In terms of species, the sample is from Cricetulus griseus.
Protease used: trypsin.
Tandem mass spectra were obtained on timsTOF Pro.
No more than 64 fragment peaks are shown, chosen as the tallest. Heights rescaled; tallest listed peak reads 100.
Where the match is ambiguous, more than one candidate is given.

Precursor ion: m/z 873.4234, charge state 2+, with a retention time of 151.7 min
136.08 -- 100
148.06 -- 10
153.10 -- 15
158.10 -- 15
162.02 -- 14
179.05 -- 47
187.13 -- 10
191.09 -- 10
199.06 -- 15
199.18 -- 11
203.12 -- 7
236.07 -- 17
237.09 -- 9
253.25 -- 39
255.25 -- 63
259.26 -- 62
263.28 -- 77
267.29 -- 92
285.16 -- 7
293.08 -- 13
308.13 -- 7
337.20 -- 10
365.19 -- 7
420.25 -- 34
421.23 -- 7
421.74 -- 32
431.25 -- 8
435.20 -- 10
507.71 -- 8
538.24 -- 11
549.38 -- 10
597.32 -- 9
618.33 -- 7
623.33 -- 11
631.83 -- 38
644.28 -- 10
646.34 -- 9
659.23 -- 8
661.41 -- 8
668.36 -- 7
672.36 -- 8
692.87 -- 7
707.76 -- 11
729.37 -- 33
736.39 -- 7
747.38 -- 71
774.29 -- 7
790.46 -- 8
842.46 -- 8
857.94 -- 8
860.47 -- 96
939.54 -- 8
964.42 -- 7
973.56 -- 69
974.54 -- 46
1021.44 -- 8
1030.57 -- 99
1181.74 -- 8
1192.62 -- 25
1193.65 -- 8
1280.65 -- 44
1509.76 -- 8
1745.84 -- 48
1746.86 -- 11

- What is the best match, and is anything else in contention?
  {"[TMTpro]-DPETLLGYSMVGC[Carbamidomethyl]": "99%"}

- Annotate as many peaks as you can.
    136.08 Y immonium
  179.05 y1
  236.07 y2
  420.25 b1
  618.33 a3
  646.34 b3
  729.37 b4-H2O
  747.38 b4
  842.46 b5-H2O
  860.47 b5
  973.56 b6
  1030.57 b7
  1193.65 b8
  1280.65 b9
  1745.84 parent

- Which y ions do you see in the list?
  y1 and y2.